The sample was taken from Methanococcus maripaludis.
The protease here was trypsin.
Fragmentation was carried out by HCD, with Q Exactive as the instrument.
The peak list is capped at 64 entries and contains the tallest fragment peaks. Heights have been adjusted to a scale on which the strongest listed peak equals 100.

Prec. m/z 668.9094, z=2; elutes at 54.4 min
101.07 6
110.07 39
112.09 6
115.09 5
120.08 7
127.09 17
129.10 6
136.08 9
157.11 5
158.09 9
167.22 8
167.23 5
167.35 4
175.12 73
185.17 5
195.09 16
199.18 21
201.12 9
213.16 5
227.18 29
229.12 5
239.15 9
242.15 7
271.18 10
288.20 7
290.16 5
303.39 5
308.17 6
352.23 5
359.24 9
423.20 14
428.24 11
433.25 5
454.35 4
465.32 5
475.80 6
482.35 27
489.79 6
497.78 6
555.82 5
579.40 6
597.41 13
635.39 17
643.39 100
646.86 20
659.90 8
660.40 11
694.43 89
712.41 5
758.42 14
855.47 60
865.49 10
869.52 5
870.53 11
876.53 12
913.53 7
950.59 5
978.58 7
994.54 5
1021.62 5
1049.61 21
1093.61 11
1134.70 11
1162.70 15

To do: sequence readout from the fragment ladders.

Precursor at m/z 668.9094 and 2+, hence neutral mass 1335.804 Da.

Take water plus a proton (19.018) as the start and read the y series from the C-terminus:
y1 175.12: +156.10 = R
y2 288.20: +113.08 = L/I
y3 359.24: +71.04 = A
y(n) 643.39: +284.15 = tentatively Q + R, order unknown
y(n) 758.42: +115.03 = D
y(n) 855.47: +97.05 = P
From the end of the y ladder to the whole peptide (MH+): 481.34 = an unresolved gap

The b series is read from the N-terminus and starts from a proton (1.007):
b2 227.18: +226.17 = maybe L/I + L/I
b4 482.35: +255.17 = tentatively R + V, order unknown
b5 579.40: +97.05 = P
b6 694.43: +115.03 = D
b8 865.49: +171.06 = tentatively G + N, order unknown
b9 978.58: +113.09 = L/I
b10 1049.61: +71.03 = A
b11 1162.70: +113.09 = L/I
Subtracting water and the last b ion from MH+: 156.10 = R

Together the steps give <226.17><255.17>PD<171.06>LALR, with each open stretch written as its mass. L = Leu or Ile.

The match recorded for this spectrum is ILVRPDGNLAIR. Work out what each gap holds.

IL accounts for the 226.17 gap (calc. 226.168).
VR accounts for the 255.17 gap (calc. 255.170).
GN accounts for the 171.06 gap (calc. 171.064).
Its calculated mass is 1335.799 Da, and the precursor gives 1335.804.

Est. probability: 0.99
What each peak is: 175.12 y1+ | 288.20 y2+ | 359.24 y3+ | 643.39 y6+ | 758.42 y7+ | 855.47 y8+ | 428.24 y8++ | 555.82 y10++ | 227.18 b2+ | 482.35 b4+ | 579.40 b5+ | 694.43 b6+ | 865.49 b8+ | 433.25 b8++ | 978.58 b9+ | 489.79 b9++ | 1049.61 b10+ | 1162.70 b11+ | 157.11 y1-H2O+ | 158.09 y1-NH3+ | 271.18 y2-NH3+ | 994.54 y9-NH3+ | 497.78 y9-NH3++ | 1093.61 y10-NH3+ | 465.32 b4-NH3+ | 199.18 a2+ | 454.35 a4+ | 950.59 a9+ | 1021.62 a10+ | 1134.70 a11+ | 659.90 parent-H2O++ | 660.40 parent-NH3++ | 185.17 int LV-CO | 213.16 int LV | 112.09 R-NH3 immonium